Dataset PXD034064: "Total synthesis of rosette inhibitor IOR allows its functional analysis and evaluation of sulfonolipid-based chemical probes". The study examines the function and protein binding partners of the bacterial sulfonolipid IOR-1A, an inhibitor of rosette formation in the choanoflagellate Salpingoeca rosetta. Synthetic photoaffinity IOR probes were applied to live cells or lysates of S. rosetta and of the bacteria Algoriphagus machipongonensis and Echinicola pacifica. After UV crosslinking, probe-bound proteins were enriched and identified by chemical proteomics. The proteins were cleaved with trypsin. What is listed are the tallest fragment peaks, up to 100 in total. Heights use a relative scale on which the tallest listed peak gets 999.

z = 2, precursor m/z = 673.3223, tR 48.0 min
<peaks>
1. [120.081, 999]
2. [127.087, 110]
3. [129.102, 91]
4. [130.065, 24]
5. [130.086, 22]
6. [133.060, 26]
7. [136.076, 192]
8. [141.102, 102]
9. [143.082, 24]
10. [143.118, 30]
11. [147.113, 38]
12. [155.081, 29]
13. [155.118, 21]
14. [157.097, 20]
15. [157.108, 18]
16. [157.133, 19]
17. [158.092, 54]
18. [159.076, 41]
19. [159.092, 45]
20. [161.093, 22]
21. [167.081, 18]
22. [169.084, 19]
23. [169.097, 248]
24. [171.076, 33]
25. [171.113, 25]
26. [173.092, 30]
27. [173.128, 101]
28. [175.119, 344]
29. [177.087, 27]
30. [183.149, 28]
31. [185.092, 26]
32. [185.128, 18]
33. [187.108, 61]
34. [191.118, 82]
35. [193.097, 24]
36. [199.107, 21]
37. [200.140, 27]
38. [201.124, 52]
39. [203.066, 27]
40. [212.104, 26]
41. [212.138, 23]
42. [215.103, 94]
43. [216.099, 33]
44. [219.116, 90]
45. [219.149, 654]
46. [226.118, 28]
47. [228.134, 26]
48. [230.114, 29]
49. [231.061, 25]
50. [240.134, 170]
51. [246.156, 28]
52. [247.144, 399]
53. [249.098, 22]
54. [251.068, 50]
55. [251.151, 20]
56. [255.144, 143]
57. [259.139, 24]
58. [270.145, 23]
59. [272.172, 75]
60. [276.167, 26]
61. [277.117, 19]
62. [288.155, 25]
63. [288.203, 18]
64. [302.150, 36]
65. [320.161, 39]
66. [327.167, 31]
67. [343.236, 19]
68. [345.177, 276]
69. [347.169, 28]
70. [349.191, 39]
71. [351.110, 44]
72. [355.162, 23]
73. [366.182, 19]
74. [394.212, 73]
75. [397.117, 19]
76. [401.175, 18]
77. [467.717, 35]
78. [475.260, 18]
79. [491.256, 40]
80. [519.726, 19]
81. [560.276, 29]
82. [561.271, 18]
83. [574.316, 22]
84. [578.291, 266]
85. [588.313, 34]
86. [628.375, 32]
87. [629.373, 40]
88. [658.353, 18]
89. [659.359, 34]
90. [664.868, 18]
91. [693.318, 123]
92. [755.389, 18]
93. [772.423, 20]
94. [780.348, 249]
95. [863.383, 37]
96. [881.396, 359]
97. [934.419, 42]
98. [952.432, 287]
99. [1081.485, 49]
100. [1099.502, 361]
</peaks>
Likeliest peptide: FVFATSDSSQTR
Assignment confidence: very strong, 99%
Calculated mass: 1344.6310 Da
Precursor mass error: -0.7 ppm
Explained intensity: 59%
Bonds covered: 9 of 11
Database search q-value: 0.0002
Protein: Protein disulfide-isomerase (PTSG_02152, F2U1C9)
Residues: 272-283
Order taken from the database: F1-V2, S9-Q10
Marked peaks: 175.119 -> y1 | 276.167 -> y2 | 491.256 -> y4 | 578.291 -> y5 | 693.318 -> y6 | 780.348 -> y7 | 881.396 -> y8 | 952.432 -> y9 | 1099.502 -> y10 | 247.144 -> b2 | 394.212 -> b3 | 157.108 -> y1-18 | 158.092 -> y1-17 | 259.139 -> y2-17 | 560.276 -> y5-18 | 863.383 -> y8-18 | 934.419 -> y9-18 | 467.717 -> y9-18(2+) | 1081.485 -> y10-18 | 219.149 -> a2 | 155.081 -> int AT-18 | 173.092 -> int AT | 203.066 -> int SD | 212.104 -> int QT-18 | 216.099 -> int SQ | 230.114 -> int QT | 302.150 -> int FAT-18 | 320.161 -> int FAT | 120.081 -> immonium F